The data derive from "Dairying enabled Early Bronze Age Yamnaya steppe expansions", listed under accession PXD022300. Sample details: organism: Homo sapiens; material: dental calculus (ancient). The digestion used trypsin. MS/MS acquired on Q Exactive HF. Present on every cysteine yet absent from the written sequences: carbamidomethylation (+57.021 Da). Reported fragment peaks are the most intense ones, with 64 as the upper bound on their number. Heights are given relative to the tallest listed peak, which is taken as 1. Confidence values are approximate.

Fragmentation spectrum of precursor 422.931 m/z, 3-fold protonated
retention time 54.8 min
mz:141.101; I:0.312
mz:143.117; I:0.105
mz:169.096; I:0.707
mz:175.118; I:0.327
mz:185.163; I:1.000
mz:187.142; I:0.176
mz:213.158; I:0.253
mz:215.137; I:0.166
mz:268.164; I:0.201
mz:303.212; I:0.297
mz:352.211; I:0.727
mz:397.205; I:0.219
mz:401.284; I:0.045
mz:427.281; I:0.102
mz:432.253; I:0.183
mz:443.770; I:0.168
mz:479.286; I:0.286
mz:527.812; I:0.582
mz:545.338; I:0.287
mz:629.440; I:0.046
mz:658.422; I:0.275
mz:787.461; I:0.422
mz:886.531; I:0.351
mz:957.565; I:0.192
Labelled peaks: 141.101 [PA-CO internal], 169.096 [PA internal], 175.118 [y1], 185.163 [a2], 213.158 [b2], 268.164 [PAV internal], 303.212 [y2], 352.211 [y9^3+], 397.205 [PAVE internal], 432.253 [y3], 443.770 [y7^2+], 479.286 [y8^2+], 527.812 [y9^2+], 545.338 [y4], 658.422 [y5], 787.461 [y6], 886.531 [y7], 957.565 [y8]
Proposed sequence: VLPAVEILEKR (confidence 99%)
Chemical formula: C58H103N15O16 | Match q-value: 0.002 | Stretches of unproven order: V1-L2